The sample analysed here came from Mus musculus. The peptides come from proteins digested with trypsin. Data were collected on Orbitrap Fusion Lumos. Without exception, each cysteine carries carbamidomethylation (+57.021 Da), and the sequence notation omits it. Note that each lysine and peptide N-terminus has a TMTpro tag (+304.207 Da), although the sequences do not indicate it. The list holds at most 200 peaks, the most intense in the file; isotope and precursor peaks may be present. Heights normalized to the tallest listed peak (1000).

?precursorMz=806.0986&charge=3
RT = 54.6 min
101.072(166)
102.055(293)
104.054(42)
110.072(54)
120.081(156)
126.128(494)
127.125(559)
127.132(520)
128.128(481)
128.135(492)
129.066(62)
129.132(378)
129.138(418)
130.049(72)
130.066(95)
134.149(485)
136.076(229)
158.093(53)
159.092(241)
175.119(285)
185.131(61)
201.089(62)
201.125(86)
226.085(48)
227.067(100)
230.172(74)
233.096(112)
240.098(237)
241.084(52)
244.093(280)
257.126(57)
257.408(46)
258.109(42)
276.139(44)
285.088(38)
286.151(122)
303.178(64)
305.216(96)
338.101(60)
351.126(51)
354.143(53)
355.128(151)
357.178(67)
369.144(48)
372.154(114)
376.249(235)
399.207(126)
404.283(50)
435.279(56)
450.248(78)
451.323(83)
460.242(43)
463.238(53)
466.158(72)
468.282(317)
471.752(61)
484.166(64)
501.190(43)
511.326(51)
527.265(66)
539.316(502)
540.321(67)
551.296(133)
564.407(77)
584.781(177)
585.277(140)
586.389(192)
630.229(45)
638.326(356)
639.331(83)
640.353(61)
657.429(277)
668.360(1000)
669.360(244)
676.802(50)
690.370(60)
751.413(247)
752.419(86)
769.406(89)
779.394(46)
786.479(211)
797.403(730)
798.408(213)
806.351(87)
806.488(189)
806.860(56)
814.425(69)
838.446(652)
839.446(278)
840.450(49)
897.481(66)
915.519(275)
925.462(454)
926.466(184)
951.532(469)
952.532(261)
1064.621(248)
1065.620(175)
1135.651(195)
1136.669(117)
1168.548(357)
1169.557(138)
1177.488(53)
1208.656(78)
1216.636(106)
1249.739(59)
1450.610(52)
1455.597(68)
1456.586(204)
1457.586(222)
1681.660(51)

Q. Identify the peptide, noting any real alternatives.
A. YAEEQQDLALLSISTFQR
P(correct): 0.99
Could also be: none found

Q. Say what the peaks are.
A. {"101.072": "Imm-Q", "102.055": "Imm-E", "120.081": "Imm-F", "126.128": "tag reporter", "127.125": "tag reporter", "127.132": "tag reporter", "128.128": "tag reporter", "128.135": "tag reporter", "129.132": "tag reporter", "129.138": "tag reporter", "134.149": "tag reporter", "136.076": "Imm-Y", "158.093": "y1-NH3", "175.119": "y1", "185.131": "internal-LA", "201.089": "internal-AE", "201.125": "internal-LS", "240.098": "internal-EQ-H2O", "244.093": "internal-QD", "257.126": "internal-QQ", "258.109": "internal-EQ", "286.151": "y2-NH3", "303.178": "y2", "305.216": "whole tag", "357.178": "internal-QDL", "372.154": "internal-QQD", "450.248": "y3", "468.282": "b1", "511.326": "a2", "539.316": "b2", "540.321": "b2 M+1", "551.296": "y4", "638.326": "y5", "639.331": "y5 M+1", "668.360": "b3", "669.360": "b3 M+1", "751.413": "y6", "752.419": "y6 M+1", "769.406": "a4", "779.394": "b4-H2O", "797.403": "b4", "798.408": "b4 M+1", "838.446": "y7", "839.446": "y7 M+1", "840.450": "y7 M+2", "925.462": "b5", "926.466": "b5 M+1", "951.532": "y8", "952.532": "y8 M+1", "1064.621": "y9", "1065.620": "y9 M+1", "1135.651": "y10", "1168.548": "b7", "1169.557": "b7 M+1"}